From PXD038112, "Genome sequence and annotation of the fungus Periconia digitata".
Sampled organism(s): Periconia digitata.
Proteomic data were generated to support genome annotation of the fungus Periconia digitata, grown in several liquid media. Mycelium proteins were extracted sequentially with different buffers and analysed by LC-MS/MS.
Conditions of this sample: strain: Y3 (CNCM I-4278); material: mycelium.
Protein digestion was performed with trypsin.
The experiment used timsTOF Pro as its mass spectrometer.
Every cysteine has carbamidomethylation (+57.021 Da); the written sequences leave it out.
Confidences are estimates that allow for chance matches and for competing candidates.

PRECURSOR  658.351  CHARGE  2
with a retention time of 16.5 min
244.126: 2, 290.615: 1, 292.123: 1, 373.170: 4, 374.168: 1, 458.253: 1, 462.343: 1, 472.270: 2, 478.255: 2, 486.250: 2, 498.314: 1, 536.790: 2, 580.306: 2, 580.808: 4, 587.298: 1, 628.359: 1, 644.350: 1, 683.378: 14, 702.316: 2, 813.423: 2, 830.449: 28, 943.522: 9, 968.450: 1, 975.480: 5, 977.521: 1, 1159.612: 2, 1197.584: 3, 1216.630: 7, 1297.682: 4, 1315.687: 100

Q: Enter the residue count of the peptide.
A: 12 residues.

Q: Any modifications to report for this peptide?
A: No, none.

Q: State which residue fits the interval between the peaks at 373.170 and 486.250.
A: Measured gap 113.080 versus residue mass 113.084: a match to leucine or isoleucine (L/I).

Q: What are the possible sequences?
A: VGSEIFGERPPK - 99%

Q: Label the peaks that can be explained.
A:
mz,ion
244.126,b3
373.170,b4
472.270,y8²⁺
486.250,b5
536.790,y9²⁺
580.306,y10²⁺
683.378,y6
813.423,y7-NH3
830.449,y7
943.522,y8
975.480,b9
1159.612,y10
1216.630,y11
1315.687,prec

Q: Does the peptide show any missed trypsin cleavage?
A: It has none.

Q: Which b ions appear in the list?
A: b3, b4, b5 and b9.

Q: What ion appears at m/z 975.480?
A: Peak m/z 975.480 -> b9: the first 9 residues (VGSEIFGER), charge 1+.